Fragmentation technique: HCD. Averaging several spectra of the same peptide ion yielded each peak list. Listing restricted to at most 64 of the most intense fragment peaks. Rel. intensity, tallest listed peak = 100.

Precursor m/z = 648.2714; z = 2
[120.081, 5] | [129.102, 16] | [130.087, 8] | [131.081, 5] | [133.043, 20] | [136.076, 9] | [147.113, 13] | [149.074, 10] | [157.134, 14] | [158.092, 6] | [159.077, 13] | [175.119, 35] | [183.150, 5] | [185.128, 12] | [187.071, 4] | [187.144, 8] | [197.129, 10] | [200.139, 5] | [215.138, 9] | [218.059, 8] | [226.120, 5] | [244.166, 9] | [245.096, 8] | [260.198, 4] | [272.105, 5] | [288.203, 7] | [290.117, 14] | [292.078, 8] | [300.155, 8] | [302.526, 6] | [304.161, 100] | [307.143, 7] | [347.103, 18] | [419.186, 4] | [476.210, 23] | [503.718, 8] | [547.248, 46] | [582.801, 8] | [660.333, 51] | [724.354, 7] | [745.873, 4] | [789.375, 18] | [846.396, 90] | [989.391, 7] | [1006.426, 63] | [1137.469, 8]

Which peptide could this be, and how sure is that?
TGMC(cam)GELAGDER, very strong

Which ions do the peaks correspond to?
175.119 [y1]; 304.161 [y2]; 419.186 [y3]; 476.210 [y4]; 547.248 [y5]; 660.333 [y6]; 789.375 [y7]; 846.396 [y8]; 1006.426 [y9]; 503.718 [y9^2]; 1137.469 [y10]; 159.077 [b2]; 290.117 [b3]; 158.092 [y1-17]; 989.391 [y9-17]; 272.105 [b3-18]; 131.081 [a2]; 157.134 [int LA-28]; 185.128 [int LA]; 187.071 [int GE]; 218.059 [int C(cam)G]; 292.078 [int MC(cam)]; 300.155 [int GEL]; 347.103 [int C(cam)GE]; 133.043 [immonium C(cam)]

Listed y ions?
y1, y2, y3, y4, y5, y6, y7, y8, y9 and y10.